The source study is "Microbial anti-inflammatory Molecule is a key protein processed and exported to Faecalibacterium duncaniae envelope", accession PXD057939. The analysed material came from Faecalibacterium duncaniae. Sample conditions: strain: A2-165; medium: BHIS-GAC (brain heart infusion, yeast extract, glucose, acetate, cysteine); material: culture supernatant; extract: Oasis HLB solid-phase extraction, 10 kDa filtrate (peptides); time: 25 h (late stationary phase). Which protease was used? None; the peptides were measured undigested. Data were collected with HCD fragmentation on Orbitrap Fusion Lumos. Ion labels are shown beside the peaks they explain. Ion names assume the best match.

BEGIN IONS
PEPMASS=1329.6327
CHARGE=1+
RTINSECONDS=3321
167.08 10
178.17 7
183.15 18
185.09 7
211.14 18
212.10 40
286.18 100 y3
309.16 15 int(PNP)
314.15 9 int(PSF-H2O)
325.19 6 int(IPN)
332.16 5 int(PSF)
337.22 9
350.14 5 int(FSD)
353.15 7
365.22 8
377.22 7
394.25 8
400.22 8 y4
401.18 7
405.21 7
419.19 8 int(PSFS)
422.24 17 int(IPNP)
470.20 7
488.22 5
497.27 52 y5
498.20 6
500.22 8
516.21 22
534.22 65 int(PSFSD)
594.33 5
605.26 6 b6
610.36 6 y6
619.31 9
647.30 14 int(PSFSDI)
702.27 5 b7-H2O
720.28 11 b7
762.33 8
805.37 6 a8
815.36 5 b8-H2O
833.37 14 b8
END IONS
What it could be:
1. DAPSFSDIPNPIG (0.90)
Formula: C59H88N14O21; Bonds covered: 5 of 12; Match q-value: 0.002; Species: Bos taurus; Neutral mass: 1328.625 Da